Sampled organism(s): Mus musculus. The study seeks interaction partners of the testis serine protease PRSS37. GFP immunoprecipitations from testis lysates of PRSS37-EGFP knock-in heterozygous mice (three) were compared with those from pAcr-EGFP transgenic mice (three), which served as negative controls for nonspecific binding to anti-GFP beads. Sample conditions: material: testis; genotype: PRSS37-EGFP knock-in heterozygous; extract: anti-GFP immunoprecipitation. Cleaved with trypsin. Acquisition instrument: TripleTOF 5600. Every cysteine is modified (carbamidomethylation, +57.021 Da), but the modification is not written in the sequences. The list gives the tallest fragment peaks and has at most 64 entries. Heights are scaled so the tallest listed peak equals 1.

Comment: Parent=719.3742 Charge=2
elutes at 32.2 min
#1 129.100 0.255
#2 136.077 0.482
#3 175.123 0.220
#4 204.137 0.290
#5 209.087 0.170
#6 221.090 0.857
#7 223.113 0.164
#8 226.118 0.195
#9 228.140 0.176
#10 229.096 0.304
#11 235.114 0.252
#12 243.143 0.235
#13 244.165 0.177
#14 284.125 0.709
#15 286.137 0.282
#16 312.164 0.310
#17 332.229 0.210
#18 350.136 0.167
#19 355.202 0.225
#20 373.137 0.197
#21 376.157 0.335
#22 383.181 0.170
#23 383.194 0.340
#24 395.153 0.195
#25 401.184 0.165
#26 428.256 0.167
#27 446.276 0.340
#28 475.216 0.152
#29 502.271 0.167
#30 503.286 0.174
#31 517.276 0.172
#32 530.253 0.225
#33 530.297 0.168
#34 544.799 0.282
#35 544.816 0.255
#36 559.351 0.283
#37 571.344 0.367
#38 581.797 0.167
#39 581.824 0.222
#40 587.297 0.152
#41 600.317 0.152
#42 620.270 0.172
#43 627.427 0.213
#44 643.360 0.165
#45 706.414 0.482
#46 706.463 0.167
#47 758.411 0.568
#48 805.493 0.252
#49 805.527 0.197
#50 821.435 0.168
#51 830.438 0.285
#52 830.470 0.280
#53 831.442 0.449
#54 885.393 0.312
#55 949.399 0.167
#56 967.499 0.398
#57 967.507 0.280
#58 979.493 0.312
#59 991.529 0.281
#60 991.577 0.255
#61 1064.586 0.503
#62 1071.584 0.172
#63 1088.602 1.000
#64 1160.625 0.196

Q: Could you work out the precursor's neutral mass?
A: It comes to 1436.734 Da, via (m/z − 1.00728) × 2.

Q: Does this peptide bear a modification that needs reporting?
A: No, there is none to report.

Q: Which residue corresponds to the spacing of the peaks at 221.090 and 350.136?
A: The interval measures 129.046 and matches glutamate (E), residue mass 129.043.

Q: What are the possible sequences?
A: YGEPGEVFINKGK, 0.99

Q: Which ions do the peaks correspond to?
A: 204.137 y2, 332.229 y3, 446.276 y4, 559.351 y5, 706.414 y6, 805.493 y7, 1088.602 y10, 544.816 y10 2+, 221.090 b2, 350.136 b3, 1071.584 y10-NH3, 600.317 y11-H2O 2+, 284.125 internal GEP, 286.137 internal GEV, 383.194 internal PGEV, 136.077 Imm-Y

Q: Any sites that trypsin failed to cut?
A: Yes: after K11 (1 in all).

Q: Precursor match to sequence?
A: The error is +2.7 ppm relative to the theoretical m/z of 719.3723.